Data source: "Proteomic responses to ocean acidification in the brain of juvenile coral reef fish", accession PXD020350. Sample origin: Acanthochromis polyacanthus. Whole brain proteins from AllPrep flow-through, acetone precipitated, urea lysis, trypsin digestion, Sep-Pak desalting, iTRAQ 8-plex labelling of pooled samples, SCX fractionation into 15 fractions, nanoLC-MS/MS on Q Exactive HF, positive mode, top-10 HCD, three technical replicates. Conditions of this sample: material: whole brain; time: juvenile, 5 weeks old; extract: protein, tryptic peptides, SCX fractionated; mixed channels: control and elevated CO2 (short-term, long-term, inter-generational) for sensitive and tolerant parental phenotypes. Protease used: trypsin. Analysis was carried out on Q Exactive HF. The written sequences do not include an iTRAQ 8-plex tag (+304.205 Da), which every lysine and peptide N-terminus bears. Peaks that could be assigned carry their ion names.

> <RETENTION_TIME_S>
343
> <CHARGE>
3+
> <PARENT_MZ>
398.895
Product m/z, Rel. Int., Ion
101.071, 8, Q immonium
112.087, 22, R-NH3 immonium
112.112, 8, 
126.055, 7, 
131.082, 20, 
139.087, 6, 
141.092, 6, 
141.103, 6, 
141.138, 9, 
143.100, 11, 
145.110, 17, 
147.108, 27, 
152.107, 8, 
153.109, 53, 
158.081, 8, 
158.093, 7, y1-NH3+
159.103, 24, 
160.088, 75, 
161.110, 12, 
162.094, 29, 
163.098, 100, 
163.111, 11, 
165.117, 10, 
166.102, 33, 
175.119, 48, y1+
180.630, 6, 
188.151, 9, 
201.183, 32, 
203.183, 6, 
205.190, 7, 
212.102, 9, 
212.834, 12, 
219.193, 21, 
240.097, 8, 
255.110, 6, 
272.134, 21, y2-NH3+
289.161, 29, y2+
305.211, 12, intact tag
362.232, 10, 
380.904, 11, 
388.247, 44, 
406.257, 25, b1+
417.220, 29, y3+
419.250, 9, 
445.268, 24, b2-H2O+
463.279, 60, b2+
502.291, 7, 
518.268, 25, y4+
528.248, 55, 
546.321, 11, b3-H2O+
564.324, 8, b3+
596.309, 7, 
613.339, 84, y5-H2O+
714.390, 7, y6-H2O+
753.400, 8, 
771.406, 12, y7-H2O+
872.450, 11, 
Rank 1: TGTLTQNR
ID confidence: 99%
PTMs: only the fixed ones
Chemical formula: C42[13C]7H87N16[15N]O17
Explained intensity: 36%
Bond coverage: 7 of 7
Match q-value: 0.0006